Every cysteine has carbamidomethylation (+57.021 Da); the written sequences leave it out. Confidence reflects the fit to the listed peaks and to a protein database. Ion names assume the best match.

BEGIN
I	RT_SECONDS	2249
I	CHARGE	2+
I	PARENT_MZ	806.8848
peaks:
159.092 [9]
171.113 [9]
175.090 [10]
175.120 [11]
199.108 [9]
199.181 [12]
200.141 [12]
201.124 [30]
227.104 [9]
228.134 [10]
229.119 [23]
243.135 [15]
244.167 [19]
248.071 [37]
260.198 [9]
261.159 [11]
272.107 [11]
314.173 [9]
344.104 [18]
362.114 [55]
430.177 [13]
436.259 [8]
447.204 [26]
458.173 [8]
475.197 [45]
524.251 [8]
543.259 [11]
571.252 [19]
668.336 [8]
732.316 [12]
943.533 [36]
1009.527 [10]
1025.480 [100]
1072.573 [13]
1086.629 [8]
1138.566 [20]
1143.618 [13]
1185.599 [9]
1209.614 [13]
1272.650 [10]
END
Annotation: internal PE-CO at 199.108, internal NI-CO at 200.141, internal PE at 227.104, internal NI at 228.134, b2 at 248.071, b3-H2O at 344.104, b3 at 362.114, y4 at 436.259, a4 at 447.204, b4-NH3 at 458.173, b4 at 475.197, b5-NH3 at 571.252, y9 at 1025.480, y10 at 1138.566
Proposed sequence: CSNIIPEMTMAAFK (prob. 0.90)
Modifications: only the fixed ones
Mass error: +5.7 ppm
Observed mass: 1611.755 Da
Residues whose order the peaks leave open: C1-S2, P6-M10, A11-K14

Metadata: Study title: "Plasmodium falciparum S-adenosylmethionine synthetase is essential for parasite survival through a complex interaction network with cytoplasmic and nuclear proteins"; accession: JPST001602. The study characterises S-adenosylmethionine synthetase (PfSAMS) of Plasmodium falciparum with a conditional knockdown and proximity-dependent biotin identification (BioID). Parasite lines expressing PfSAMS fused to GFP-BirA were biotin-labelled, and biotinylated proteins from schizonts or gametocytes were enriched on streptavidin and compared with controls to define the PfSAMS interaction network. Proteins were subjected to digestion with trypsin. The technique used to fragment the peptides was HCD.